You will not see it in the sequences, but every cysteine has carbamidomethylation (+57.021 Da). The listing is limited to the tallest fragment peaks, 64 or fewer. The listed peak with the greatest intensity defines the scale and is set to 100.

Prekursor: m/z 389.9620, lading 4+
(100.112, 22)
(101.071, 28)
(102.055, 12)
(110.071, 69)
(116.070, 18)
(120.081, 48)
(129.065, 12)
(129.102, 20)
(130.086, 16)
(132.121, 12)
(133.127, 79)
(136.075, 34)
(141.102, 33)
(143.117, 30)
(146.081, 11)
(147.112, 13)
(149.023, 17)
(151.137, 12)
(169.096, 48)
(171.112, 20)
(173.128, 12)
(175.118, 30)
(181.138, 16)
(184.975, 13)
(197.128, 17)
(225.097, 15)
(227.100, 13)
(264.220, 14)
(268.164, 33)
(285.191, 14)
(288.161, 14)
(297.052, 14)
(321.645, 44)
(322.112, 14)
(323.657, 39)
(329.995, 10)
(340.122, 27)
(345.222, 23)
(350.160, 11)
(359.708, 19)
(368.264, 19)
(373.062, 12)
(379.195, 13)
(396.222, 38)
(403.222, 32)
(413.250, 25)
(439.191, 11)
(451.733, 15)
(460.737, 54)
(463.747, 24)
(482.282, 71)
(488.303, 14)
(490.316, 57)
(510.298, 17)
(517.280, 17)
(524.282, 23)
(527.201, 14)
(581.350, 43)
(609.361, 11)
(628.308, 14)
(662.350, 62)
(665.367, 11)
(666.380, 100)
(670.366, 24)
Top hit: PAVQQLDSHVHAVR
Match confidence: 0.99
Modified residues: none; Formula: C67H109N23O20; Calculated monoisotopic mass: 1555.8219 Da; Source protein: SNARE-associated protein Snapin (SNAPIN, O95295); Residues: 35-48; Species: Homo sapiens
Assigned peaks:
(100.112, 22) "unknown"
(101.071, 28) "Q immonium"
(102.055, 12) "unknown"
(110.071, 69) "H immonium"
(116.070, 18) "unknown"
(120.081, 48) "unknown"
(129.065, 12) "unknown"
(129.102, 20) "unknown"
(130.086, 16) "unknown"
(132.121, 12) "unknown"
(133.127, 79) "unknown"
(136.075, 34) "unknown"
(141.102, 33) "a2"
(143.117, 30) "unknown"
(146.081, 11) "unknown"
(147.112, 13) "unknown"
(149.023, 17) "unknown"
(151.137, 12) "unknown"
(169.096, 48) "b2"
(171.112, 20) "unknown"
(173.128, 12) "unknown"
(175.118, 30) "y1"
(181.138, 16) "unknown"
(184.975, 13) "unknown"
(197.128, 17) "unknown"
(225.097, 15) "unknown"
(227.100, 13) "unknown"
(264.220, 14) "unknown"
(268.164, 33) "b3"
(285.191, 14) "unknown"
(288.161, 14) "unknown"
(297.052, 14) "unknown"
(321.645, 44) "unknown"
(322.112, 14) "internal-DSH-H2O"
(323.657, 39) "unknown"
(329.995, 10) "unknown"
(340.122, 27) "internal-DSH"
(345.222, 23) "y3"
(350.160, 11) "unknown"
(359.708, 19) "y6++"
(368.264, 19) "unknown"
(373.062, 12) "unknown"
(379.195, 13) "b4-NH3"
(396.222, 38) "b4"
(403.222, 32) "y7++"
(413.250, 25) "unknown"
(439.191, 11) "internal-DSHV"
(451.733, 15) "y8-H2O++"
(460.737, 54) "y8++"
(463.747, 24) "unknown"
(482.282, 71) "y4"
(488.303, 14) "unknown"
(490.316, 57) "unknown"
(510.298, 17) "unknown"
(517.280, 17) "y9++"
(524.282, 23) "b5"
(527.201, 14) "unknown"
(581.350, 43) "y5"
(609.361, 11) "unknown"
(628.308, 14) "unknown"
(662.350, 62) "unknown"
(665.367, 11) "unknown"
(666.380, 100) "unknown"
(670.366, 24) "unknown"

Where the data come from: The sample originates from Homo sapiens. Conditions of this sample: material: cultured cells; method: SILAC triplex (light, medium, heavy), Q Exactive HCD DDA; mixed cell types: embryonic stem cells, embryonic stem cell-derived MSC, bone marrow-derived MSC; extract: cytosolic protein fraction; fraction: 10. The sample was digested using trypsin. Fragmentation used: HCD.